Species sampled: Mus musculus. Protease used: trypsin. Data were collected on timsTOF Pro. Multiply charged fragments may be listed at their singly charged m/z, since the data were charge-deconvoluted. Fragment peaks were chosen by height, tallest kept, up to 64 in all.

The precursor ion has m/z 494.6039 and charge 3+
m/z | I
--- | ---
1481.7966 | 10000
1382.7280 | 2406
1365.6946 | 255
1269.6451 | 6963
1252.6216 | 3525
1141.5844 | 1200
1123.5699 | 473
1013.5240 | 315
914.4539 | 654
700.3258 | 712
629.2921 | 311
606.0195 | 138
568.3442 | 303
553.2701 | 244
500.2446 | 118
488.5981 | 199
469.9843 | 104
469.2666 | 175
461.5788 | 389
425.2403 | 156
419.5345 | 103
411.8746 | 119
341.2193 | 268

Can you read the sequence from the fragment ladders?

The neutral mass calculated from the precursor m/z 494.6039 and charge 3+ is 1480.790 Da.

In the y series, reading runs from the C-terminus and begins at water plus a proton (19.018):
y(n) 500.2446: +481.2268 = an unread stretch
y(n) 629.2921: +129.0475 = E
y(n) 700.3258: +71.0337 = A
y(n) 914.4539: +214.1281 = a gap that could be L/I + T
y(n) 1013.5240: +99.0701 = V
y(n) 1141.5844: +128.0604 = Q
y(n) 1269.6451: +128.0607 = Q
y(n) 1382.7280: +113.0829 = L/I
MH+ - last y ion: 99.07 = V

b ions, from the N-terminus, starting at a proton (1.007):
b(n) 341.2193: +340.2120 = an unread stretch
b(n) 568.3442: +227.1249 = a gap that could be A + R, or L/I + N, or Q + V

Reading, N- to C-terminus: VLQQV{214.1281}AE{481.2268} (unresolved stretches are given as masses). Any L could be I.

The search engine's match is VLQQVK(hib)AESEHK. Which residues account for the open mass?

214.1281 Da is K(hib), whose residues add up to 214.132.
481.2268 Da is SEHK, whose residues add up to 481.228.
Calculated mass 1480.789 Da; observed 1480.790 Da.

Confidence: high
Peak labels: 1481.7966 -> p | 1269.6451 -> y10 | 1252.6216 -> y10-NH3 | 1382.7280 -> y11 | 1141.5844 -> y9 | 700.3258 -> y6 | 914.4539 -> y7 | 1123.5699 -> y9-H2O | 461.5788 -> y11+++ | 1013.5240 -> y8 | 629.2921 -> y5 | 568.3442 -> b5 | 341.2193 -> b3 | 1365.6946 -> y11-NH3 | 488.5981 -> p-H2O+++ | 500.2446 -> y4